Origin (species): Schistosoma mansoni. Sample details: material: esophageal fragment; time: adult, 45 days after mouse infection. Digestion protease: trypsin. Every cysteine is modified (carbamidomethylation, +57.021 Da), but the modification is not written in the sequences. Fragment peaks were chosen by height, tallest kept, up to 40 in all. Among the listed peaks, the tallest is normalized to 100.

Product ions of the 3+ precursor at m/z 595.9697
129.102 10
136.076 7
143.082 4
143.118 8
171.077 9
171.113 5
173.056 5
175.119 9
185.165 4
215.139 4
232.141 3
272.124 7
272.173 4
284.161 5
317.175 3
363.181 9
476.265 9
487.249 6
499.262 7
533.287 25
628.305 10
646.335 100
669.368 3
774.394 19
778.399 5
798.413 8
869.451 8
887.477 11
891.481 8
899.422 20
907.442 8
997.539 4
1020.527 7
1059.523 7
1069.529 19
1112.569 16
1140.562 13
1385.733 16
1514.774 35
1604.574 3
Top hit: DGVEGIRGDIGAP[Oxidation]GLMGR - 90%; else DGVEGIRGDIGAPGLM[Oxidation]GR - 10%
Mods: oxidation on P13
Calculated mass: 1784.8839 Da
Error: +1.9 ppm
Intensity explained: 78%
Bond coverage: 13 of 17
Protein match: Fibrillar collagen NC1 domain-containing protein (G4VFE1)
Residues: 157-174
Precursor neutral mass: 1784.887 Da
Ion assignments for the first candidate:
143.082  internal-P[Oxidation]G-CO
143.118  internal-GI-CO
171.077  internal-P[Oxidation]G
171.113  internal-GI
173.056  b2+
175.119  y1+
232.141  y2+
272.124  b3+
284.161  internal-P[Oxidation]GL
363.181  y3+
476.265  y4+
533.287  y5+
646.335  y6+
774.394  y8+
798.413  y16-H2O++
887.477  y9+
899.422  b9+
1059.523  y11+
1069.529  b11+
1112.569  a12+
1140.562  b12+
1385.733  y14+
1514.774  y15+